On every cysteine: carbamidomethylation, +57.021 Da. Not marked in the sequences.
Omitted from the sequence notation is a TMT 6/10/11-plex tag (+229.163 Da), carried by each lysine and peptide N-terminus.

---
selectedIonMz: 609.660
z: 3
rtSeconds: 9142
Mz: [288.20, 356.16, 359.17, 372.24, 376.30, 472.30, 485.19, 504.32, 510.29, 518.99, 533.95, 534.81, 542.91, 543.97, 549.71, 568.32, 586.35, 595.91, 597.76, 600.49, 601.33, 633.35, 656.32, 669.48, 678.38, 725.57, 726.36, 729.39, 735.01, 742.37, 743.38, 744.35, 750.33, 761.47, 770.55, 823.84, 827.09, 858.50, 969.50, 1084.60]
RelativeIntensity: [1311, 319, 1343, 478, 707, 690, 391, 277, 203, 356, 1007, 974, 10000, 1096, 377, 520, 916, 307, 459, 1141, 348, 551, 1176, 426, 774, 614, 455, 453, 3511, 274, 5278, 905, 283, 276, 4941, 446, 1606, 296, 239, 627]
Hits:
1) TPDLSPEEEQLALR: 0.99
Mods: only the fixed ones
Chemical formula: C76[13C]4H132N19[15N]O28
Theoretical neutral mass: 1825.9624 Da
Matched intensity: 81%
Bonds covered: 9 of 13
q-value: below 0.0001
Protein: Urocanate hydratase (Uroc1, D3ZIC2)
Protein positions: 33-46
Protein's organism: Rattus norvegicus
Stretches of unproven order: T1-L4, P6-E7
Peak annotations: 542.91 (y9^2), 743.38 (b5), 770.55 (b12^2), 735.01 (b11^2), 827.09 (b13^2), 359.17 (y3), 288.20 (y2), 656.32 (b4), 600.49 (y5), 533.95 (y9-H2O^2), 586.35 (y10^2), 744.35 (b5 iso1), 678.38 (b10^2), 472.30 (y4), 1084.60 (y9), 729.39 (y6), 669.48 (b10-H2O^2), 549.71 (b8^2), 601.33 (y5 iso1), 858.50 (y7), 761.47 (b12-H2O^2), 969.50 (b7)

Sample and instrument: Organism of origin: Rattus norvegicus. Rats were fed a choline-deficient L-amino acid-defined (CDAA) diet with cholesterol to induce NASH or a choline-supplemented (CSAA) control diet, and liver and plasma were profiled by TMT proteomics at 12 weeks to find fibrosis-predictive plasma biomarkers. Healthy and diseased animals were distributed equally across TMT plexes, and the results were integrated with liver RNA-Seq and histology. Sample conditions: strain: Han Wistar (RjHan:WI); time: 12 weeks on diet; diet: CDAA and CSAA animals mixed in one TMT plex. The protease used was trypsin. Which instrument and fragmentation? Orbitrap Fusion Lumos and CID. The fragment scans are low resolution (about ±0.5 m/z).